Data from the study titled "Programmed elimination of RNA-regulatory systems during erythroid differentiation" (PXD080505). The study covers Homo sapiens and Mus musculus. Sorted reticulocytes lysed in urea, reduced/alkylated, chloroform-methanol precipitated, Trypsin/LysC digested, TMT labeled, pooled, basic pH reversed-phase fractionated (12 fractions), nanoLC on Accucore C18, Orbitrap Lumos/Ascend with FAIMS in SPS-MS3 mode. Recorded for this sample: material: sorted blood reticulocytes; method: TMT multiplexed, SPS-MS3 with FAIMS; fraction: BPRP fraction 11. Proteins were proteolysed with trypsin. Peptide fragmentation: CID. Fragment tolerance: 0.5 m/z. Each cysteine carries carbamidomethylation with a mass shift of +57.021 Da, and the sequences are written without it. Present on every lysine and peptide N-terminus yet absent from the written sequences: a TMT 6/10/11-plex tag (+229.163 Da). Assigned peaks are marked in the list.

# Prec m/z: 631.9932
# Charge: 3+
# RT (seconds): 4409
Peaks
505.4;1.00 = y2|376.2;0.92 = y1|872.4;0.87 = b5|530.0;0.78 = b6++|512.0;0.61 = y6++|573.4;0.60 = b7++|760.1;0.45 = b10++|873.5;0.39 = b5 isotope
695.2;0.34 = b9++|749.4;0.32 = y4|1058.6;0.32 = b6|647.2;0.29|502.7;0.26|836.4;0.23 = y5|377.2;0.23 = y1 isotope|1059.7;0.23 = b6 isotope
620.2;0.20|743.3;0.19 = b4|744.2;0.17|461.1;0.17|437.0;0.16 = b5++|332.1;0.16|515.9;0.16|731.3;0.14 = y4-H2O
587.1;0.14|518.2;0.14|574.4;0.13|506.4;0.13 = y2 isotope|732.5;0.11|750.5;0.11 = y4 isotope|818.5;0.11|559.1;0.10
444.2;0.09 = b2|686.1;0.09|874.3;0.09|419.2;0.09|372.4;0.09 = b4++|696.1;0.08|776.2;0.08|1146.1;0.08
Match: DVWLEWSDEEK, firm
PTMs: only the fixed ones
Molecular formula: C81[13C]8H130N16[15N]2O27
Theoretical neutral mass: 1892.9562 Da
Precursor mass error: +0.8 ppm
Backbone bonds with an ion: 7 of 10
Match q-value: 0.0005
From protein: ATP-dependent RNA helicase DHX29 (Dhx29, Q6PGC1)
Species: Mus musculus
Order taken from the database: D1-V2, W3-L4, D8-E9